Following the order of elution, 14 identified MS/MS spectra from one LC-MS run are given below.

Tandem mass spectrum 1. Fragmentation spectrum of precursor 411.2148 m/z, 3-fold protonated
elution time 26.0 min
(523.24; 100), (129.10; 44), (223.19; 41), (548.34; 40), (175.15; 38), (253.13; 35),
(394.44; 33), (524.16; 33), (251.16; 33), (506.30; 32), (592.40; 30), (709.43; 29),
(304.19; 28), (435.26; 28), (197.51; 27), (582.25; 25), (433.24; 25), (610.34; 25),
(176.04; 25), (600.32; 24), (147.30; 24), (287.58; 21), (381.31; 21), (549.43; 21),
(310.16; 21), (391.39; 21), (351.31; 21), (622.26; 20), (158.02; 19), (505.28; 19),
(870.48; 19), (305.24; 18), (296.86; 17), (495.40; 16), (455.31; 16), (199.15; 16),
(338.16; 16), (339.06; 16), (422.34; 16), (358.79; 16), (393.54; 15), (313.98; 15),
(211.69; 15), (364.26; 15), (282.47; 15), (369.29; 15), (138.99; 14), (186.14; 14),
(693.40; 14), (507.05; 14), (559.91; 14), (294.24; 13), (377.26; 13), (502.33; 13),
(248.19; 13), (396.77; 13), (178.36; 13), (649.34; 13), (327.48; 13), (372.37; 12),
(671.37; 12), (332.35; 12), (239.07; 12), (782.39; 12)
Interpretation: RHGATSVGQYR
ID confidence: high, 99%
Also possible: n/a
Cleavages seen: 7 of 10
Fragment assignments: 129.10 a_1, 175.15 y_1, 211.69 b_4^2, 253.13 b_5-H2O^2, 294.24 b_2, 296.86 b_6-H2O^2, 338.16 y_2, 351.31 b_3, 422.34 b_4, 505.28 y_4-H2O or b_5-H2O, 523.24 y_4, 524.16 y_4 iso1, 610.34 b_6, 709.43 y_6 or b_7

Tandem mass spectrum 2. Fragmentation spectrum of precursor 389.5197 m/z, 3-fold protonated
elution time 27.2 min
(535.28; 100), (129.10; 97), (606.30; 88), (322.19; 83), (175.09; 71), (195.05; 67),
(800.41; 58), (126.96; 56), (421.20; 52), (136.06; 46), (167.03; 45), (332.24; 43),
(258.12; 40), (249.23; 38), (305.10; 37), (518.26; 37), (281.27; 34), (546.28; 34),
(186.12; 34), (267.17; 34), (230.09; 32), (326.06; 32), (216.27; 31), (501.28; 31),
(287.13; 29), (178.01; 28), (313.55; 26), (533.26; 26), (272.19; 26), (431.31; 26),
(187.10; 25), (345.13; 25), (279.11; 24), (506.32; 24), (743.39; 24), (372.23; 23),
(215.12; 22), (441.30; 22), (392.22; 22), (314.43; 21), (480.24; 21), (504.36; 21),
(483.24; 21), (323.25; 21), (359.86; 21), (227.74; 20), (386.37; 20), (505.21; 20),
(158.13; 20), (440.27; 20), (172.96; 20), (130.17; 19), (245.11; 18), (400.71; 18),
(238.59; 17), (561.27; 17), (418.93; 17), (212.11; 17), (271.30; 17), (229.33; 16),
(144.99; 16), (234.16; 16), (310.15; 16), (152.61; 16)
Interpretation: GDGHGHANVFR
ID confidence: high, 99%
Also possible: n/a
Cleavages seen: 9 of 10
Fragment assignments: 144.99 a_2, 172.96 b_2, 175.09 y_1, 230.09 b_3, 272.19 b_6-H2O^2, 281.27 b_6^2, 322.19 y_2, 372.23 y_6^2, 400.71 y_7^2, 421.20 y_3, 535.28 y_4, 561.27 b_6, 606.30 y_5, 743.39 y_6, 800.41 y_7

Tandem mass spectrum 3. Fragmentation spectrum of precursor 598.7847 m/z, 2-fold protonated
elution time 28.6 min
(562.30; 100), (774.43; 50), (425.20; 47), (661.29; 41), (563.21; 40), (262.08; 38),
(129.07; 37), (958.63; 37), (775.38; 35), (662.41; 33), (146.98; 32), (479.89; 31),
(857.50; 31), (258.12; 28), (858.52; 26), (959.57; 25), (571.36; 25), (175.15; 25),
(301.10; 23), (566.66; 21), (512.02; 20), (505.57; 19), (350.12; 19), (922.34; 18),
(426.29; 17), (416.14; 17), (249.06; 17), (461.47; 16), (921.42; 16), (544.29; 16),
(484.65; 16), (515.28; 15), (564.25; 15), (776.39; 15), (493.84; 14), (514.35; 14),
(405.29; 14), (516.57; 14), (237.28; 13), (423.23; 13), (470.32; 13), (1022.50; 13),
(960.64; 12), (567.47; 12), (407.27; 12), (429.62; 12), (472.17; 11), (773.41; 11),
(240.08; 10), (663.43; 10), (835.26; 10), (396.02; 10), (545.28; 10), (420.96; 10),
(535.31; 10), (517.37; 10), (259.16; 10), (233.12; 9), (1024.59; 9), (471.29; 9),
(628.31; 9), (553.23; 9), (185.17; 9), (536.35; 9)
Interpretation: SSTM[Oxidation]LVHYDK
ID confidence: high, 99%
Also possible: n/a
Cleavages seen: 7 of 9
Fragment assignments: 129.07 y_1-H2O, 146.98 a_2 or y_1, 175.15 b_2, 258.12 b_3-H2O, 262.08 y_2, 423.23 b_4, 425.20 y_3, 426.29 y_3 iso1, 461.47 y_7^2, 544.29 y_4-H2O, 562.30 y_4, 563.21 y_4 iso1, 661.29 y_5, 774.43 y_6, 921.42 y_7, 1022.50 y_8

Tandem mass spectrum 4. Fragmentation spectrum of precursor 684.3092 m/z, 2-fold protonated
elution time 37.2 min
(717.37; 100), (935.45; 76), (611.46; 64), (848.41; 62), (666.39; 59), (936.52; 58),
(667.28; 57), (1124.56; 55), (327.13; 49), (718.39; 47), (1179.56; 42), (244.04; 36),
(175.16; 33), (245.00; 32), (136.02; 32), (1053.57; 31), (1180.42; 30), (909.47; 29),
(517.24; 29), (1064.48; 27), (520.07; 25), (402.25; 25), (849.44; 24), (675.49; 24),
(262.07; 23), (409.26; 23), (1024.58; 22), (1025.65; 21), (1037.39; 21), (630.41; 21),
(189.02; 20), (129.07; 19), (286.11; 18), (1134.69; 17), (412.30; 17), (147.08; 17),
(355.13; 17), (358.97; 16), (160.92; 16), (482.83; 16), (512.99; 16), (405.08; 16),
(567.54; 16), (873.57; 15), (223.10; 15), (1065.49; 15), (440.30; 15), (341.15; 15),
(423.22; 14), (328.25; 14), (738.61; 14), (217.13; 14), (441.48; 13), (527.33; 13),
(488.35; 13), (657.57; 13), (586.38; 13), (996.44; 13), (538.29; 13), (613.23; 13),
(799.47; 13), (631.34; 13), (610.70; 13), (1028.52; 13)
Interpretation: TSDESMSIDNLR
ID confidence: high, 99%
Also possible: n/a
Cleavages seen: 9 of 11
Fragment assignments: 175.16 y_1, 189.02 b_2, 286.11 b_3-H2O, 402.25 y_3, 405.08 a_4, 517.24 y_4, 520.07 b_5, 630.41 y_5, 675.49 prec-H2O^2, 717.37 y_6, 718.39 y_6 iso1, 848.41 y_7, 849.44 y_7 iso1, 935.45 y_8, 936.52 y_8 iso1, 1064.48 y_9, 1065.49 y_9 iso1, 1179.56 y_10, 1180.42 y_10 iso1

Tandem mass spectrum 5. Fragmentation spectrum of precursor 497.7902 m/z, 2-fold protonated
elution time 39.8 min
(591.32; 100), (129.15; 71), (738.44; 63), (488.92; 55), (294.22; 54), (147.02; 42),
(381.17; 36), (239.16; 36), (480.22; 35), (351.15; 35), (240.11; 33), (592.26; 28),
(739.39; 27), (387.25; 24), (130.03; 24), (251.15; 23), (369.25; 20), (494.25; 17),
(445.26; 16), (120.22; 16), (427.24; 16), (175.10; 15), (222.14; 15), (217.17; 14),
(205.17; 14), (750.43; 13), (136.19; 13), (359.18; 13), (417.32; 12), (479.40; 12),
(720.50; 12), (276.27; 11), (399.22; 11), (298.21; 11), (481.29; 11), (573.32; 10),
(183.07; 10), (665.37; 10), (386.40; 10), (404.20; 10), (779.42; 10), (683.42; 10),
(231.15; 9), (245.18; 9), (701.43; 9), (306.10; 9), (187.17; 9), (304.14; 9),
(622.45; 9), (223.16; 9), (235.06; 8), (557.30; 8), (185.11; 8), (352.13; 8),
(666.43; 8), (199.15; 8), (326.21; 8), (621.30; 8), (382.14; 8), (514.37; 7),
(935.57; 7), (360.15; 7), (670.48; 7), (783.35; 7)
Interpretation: QKFPLSFK
ID confidence: high, 99%
Also possible: n/a
Cleavages seen: 6 of 7
Fragment assignments: 129.15 y_1-H2O, 147.02 y_1, 239.16 b_2-H2O, 294.22 y_2, 351.15 b_6^2, 381.17 y_3, 382.14 y_3 iso1, 387.25 b_3-NH3, 404.20 b_3, 488.92 prec-H2O^2, 494.25 y_4, 573.32 y_5-H2O, 591.32 y_5, 592.26 y_5 iso1, 683.42 b_6-H2O, 701.43 b_6, 738.44 y_6, 739.39 y_6 iso1

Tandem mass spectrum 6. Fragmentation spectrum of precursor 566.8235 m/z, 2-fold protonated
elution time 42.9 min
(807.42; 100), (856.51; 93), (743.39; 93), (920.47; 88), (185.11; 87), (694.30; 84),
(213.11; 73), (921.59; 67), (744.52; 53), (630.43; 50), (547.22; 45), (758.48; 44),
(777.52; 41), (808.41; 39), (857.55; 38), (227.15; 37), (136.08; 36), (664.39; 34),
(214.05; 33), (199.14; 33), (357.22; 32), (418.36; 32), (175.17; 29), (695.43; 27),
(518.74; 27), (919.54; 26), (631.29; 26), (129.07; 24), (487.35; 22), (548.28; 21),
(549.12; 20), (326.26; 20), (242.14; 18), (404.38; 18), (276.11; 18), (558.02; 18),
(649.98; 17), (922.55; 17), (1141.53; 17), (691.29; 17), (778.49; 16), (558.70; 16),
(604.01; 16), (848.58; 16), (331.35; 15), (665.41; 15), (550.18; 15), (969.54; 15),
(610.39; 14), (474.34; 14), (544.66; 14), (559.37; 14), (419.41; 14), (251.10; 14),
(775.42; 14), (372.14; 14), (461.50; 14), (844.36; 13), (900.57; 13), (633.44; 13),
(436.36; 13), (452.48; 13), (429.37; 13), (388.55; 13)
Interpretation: VLLLM[Oxidation]ESGVR
ID confidence: high, 99%
Also possible: n/a
Cleavages seen: 6 of 9
Fragment assignments: 175.17 y_1, 185.11 a_2, 213.11 b_2, 326.26 b_3, 404.38 y_7^2, 418.36 y_4, 547.22 y_5, 548.28 y_5 iso1, 558.02 prec-H2O^2, 694.30 y_6, 695.43 y_6 iso1, 807.42 y_7, 808.41 y_7 iso1, 920.47 y_8

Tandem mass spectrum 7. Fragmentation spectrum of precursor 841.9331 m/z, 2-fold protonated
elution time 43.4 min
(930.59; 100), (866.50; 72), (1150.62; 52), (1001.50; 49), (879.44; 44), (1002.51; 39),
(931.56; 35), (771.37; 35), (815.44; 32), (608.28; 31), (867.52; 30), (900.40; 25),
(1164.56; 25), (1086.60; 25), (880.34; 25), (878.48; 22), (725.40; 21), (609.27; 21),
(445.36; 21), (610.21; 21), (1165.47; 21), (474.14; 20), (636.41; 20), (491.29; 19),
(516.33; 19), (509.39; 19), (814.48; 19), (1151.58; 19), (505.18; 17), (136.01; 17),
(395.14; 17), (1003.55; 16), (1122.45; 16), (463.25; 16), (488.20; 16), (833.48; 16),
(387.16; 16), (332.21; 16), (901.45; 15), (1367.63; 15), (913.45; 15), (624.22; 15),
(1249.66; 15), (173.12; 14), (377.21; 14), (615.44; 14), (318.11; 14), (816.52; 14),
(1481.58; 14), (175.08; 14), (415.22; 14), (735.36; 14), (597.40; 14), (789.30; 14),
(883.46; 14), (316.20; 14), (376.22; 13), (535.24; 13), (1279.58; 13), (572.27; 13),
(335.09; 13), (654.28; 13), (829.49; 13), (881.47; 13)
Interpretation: VGVGGYGYPAM[Oxidation]VALNAK
ID confidence: fairly high, 90%
Also possible: n/a
Cleavages seen: 7 of 16
Fragment assignments: 136.01 imm. Y, 332.21 y_3, 445.36 y_4, 505.18 a_6, 516.33 y_5, 572.27 b_7-H2O, 597.40 y_6-H2O, 615.44 y_6, 735.36 b_8-H2O, 833.48 y_8, 913.45 y_9-NH3, 930.59 y_9, 931.56 y_9 iso1, 1150.62 y_11, 1151.58 y_11 iso1

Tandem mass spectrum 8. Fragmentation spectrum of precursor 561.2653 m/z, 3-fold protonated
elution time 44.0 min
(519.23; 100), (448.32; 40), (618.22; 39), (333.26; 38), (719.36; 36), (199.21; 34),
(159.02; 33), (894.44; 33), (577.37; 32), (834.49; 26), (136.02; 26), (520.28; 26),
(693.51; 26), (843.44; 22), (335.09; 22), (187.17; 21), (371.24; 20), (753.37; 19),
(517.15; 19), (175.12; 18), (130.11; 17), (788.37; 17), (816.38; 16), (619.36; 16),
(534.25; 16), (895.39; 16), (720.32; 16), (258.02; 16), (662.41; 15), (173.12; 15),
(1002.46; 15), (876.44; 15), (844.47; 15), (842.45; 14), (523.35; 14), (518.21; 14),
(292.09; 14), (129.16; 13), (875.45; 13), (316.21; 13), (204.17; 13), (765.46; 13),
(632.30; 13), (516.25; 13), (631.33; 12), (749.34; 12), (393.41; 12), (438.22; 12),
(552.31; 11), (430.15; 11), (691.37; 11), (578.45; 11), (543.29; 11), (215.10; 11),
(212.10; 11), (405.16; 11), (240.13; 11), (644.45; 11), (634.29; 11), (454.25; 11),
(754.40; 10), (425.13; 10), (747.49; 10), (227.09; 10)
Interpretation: QELYQWDTVADSAR
ID confidence: high, 99%
Also possible: n/a
Cleavages seen: 11 of 13
Fragment assignments: 136.02 imm. Y, 159.02 imm. W, 175.12 y_1, 240.13 b_2-H2O, 258.02 b_2, 316.21 y_3-NH3, 333.26 y_3, 371.24 b_3, 448.32 y_4, 516.25 b_4-H2O, 519.23 y_5, 520.28 y_5 iso1, 534.25 b_4, 618.22 y_6, 619.36 y_6 iso1, 634.29 a_5, 662.41 b_5, 719.36 y_7, 720.32 y_7 iso1, 834.49 y_8

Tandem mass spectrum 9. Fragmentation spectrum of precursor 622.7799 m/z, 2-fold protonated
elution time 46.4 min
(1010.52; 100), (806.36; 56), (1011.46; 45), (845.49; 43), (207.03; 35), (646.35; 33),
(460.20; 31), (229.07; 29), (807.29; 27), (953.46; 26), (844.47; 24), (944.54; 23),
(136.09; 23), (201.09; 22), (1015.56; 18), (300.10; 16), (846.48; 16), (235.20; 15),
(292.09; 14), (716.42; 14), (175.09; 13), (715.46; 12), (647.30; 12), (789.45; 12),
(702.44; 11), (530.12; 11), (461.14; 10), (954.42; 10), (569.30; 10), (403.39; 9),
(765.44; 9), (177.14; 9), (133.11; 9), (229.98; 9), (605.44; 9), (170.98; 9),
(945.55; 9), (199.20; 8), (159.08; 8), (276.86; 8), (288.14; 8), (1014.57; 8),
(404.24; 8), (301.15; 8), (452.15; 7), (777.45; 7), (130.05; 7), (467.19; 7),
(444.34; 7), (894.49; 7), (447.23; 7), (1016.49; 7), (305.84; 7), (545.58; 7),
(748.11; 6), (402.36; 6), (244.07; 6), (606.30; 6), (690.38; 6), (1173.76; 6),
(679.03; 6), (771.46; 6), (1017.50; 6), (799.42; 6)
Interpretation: AYGFC[Carbamidomethyl]WGVER
ID confidence: high, 99%
Also possible: n/a
Cleavages seen: 6 of 9
Fragment assignments: 136.09 imm. Y, 159.08 imm. W, 175.09 y_1, 207.03 a_2, 235.20 b_2, 292.09 b_3, 460.20 y_4, 461.14 y_4 iso1, 646.35 y_5, 647.30 y_5 iso1, 806.36 y_6, 807.29 y_6 iso1, 953.46 y_7, 954.42 y_7 iso1, 1010.52 y_8, 1011.46 y_8 iso1

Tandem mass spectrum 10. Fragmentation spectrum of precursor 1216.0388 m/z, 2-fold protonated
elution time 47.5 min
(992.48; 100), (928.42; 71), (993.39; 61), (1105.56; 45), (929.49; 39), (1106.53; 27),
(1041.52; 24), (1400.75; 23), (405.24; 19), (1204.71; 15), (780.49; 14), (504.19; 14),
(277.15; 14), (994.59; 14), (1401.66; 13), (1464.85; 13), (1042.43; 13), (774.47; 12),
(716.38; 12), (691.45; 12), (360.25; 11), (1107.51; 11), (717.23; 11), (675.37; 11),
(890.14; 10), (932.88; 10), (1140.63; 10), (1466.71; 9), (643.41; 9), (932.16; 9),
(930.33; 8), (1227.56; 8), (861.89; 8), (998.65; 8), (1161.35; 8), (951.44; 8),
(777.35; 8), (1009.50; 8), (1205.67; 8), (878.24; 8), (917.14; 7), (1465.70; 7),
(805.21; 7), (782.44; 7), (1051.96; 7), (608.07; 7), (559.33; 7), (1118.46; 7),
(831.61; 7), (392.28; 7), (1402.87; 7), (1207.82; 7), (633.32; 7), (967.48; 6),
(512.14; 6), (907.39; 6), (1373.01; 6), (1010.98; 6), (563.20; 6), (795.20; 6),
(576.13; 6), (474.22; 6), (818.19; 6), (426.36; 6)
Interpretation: YLQMSDDNPYVIPDM[Oxidation]EPTMR
ID confidence: fairly high, 90%
Also possible: n/a
Cleavages seen: 9 of 19
Fragment assignments: 277.15 b_2, 405.24 b_3, 504.19 y_4, 633.32 y_5, 675.37 y_11-H2O^2, 780.49 y_6, 967.48 b_8, 992.48 y_8, 993.39 y_8 iso1, 1105.56 y_9, 1106.53 y_9 iso1, 1204.71 y_10, 1205.67 y_10 iso1, 1227.56 b_10, 1464.85 y_12, 1465.70 y_12 iso1

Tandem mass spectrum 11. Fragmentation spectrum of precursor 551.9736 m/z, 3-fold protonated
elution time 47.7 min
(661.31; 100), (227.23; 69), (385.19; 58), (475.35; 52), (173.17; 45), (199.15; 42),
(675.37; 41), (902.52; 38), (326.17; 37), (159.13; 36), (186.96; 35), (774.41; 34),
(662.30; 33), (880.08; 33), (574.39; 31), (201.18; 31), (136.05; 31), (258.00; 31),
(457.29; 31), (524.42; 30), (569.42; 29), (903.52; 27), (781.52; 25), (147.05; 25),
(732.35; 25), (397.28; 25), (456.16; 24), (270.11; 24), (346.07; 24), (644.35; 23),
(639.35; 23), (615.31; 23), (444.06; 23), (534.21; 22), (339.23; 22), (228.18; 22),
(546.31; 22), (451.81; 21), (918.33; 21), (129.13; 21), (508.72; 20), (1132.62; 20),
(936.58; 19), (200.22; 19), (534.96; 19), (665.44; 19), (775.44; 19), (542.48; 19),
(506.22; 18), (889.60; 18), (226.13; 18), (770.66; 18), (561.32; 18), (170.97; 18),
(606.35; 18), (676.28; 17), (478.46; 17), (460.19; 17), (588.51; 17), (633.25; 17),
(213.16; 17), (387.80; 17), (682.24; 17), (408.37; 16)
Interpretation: LLVVPGDDALSVEAQK
ID confidence: high, 99%
Also possible: n/a
Cleavages seen: 10 of 15
Fragment assignments: 147.05 y_1, 199.15 a_2, 227.23 b_2, 326.17 b_3, 346.07 y_3, 387.80 y_7^2, 475.35 y_4, 546.31 prec-H2O^3, 561.32 b_6-H2O, 574.39 y_5, 615.31 y_12^2, 644.35 y_6-NH3, 661.31 y_6, 662.30 y_6 iso1, 774.41 y_7, 775.44 y_7 iso1, 1132.62 y_11

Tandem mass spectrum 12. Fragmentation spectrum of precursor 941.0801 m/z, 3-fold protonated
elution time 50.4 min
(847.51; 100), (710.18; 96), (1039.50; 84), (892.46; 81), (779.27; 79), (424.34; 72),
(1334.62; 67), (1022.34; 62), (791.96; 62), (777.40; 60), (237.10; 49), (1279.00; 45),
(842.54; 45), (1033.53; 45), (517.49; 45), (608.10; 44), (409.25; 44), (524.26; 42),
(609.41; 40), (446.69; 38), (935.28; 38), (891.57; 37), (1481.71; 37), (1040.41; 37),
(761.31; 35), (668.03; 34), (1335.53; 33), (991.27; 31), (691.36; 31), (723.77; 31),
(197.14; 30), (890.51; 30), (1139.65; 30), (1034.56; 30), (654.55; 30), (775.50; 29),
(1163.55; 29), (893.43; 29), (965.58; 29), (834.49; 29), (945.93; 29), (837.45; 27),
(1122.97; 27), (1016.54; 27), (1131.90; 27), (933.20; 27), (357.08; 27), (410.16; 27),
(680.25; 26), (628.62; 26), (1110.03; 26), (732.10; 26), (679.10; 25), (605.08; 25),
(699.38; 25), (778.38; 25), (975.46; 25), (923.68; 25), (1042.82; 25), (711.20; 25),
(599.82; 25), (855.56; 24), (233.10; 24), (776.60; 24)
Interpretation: TYGGYHNVFVTTFGDEGEHWDSFR
ID confidence: high, 99%
Also possible: n/a
Cleavages seen: 12 of 23
Fragment assignments: 237.10 a_2, 409.25 y_3, 424.34 y_6^2, 446.69 b_8^2, 517.49 y_8^2, 524.26 y_4, 668.03 y_11^2, 791.96 y_13^2, 842.54 y_14^2, 847.51 y_6, 892.46 b_8, 893.43 b_8 iso1, 923.68 b_17^2, 935.28 prec-H2O^3, 965.58 y_16^2, 1016.54 y_8-NH3, 1033.53 y_8, 1034.56 y_8 iso1, 1039.50 b_9, 1040.41 b_9 iso1, 1279.00 y_22^2, 1334.62 y_11, 1335.53 y_11 iso1, 1481.71 y_12

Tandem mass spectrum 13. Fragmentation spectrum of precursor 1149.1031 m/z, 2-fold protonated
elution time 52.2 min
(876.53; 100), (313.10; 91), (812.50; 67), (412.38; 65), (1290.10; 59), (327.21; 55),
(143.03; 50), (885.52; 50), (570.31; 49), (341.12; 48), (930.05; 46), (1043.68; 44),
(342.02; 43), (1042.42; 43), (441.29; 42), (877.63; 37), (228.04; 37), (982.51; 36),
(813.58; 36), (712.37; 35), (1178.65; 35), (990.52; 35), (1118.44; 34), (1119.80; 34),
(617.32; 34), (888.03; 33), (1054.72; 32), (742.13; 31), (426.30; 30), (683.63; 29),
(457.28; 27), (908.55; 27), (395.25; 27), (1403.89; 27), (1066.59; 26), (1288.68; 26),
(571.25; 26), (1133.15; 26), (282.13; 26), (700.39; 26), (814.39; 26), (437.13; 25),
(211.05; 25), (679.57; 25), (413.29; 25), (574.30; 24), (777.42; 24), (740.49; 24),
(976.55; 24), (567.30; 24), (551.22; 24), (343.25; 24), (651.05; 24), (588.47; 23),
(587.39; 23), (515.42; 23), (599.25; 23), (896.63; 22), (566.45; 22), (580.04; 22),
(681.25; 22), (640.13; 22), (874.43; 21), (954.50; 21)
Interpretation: GIGIVPDELDGLELPVTADVM[Oxidation]K
ID confidence: fairly high, 90%
Also possible: n/a
Cleavages seen: 5 of 21
Fragment assignments: 143.03 a_2, 228.04 b_3, 313.10 a_4, 341.12 b_4, 876.53 y_8 or b_9-H2O, 1066.59 b_11, 1118.44 y_10, 1288.68 y_12

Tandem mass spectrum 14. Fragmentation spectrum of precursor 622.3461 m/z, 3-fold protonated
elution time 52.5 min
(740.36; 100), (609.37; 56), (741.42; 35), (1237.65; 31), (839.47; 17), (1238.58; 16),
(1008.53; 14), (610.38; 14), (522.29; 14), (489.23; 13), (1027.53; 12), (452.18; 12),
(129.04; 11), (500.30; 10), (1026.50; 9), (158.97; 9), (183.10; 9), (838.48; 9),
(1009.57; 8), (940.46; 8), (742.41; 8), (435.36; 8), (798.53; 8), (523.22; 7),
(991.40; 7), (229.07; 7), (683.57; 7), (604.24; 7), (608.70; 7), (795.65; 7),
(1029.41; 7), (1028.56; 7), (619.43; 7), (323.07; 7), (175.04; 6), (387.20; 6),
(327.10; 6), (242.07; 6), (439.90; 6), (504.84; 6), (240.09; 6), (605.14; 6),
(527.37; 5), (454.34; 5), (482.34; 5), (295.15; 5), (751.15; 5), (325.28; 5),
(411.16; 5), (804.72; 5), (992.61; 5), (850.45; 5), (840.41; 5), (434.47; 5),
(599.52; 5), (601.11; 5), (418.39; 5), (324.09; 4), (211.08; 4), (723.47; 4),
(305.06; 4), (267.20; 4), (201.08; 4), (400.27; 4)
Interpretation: ASVELKPISTVMSSFLR
ID confidence: high, 99%
Also possible: n/a
Cleavages seen: 12 of 16
Fragment assignments: 158.97 b_2, 175.04 y_1, 240.09 b_3-H2O, 387.20 b_4, 435.36 y_3, 482.34 b_5-H2O, 500.30 b_5, 522.29 y_4, 609.37 y_5, 619.43 y_11^2, 683.57 y_12^2, 740.36 y_6, 741.42 y_6 iso1, 838.48 b_8, 839.47 y_7, 840.41 y_7 iso1, 940.46 y_8, 1008.53 b_10-H2O, 1009.57 b_10-H2O iso1, 1026.50 b_10, 1027.53 y_9, 1028.56 y_9 iso1, 1237.65 y_11, 1238.58 y_11 iso1

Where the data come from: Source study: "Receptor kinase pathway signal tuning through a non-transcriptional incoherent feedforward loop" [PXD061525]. The sample is from Arabidopsis thaliana. Anti-GFP immunoprecipitation of MAKR5-GFP, SDS-PAGE, in-gel trypsin digestion (5 lane slices for shotgun, or MAKR5 band for phospho analysis); nano-LC C18 on an Orbitrap Fusion, DDA top speed, HCD, ion-trap MS2. Conditions of this sample: treatment: CLE45 peptide; material: roots; dose: 20 nM; time: 3 h treatment; extract: anti-GFP immunoprecipitate, gel lane 15-250 kDa. Peptides were generated by digestion with trypsin. Recorded on Orbitrap Fusion. The fragment scans are low resolution (about ±0.5 m/z).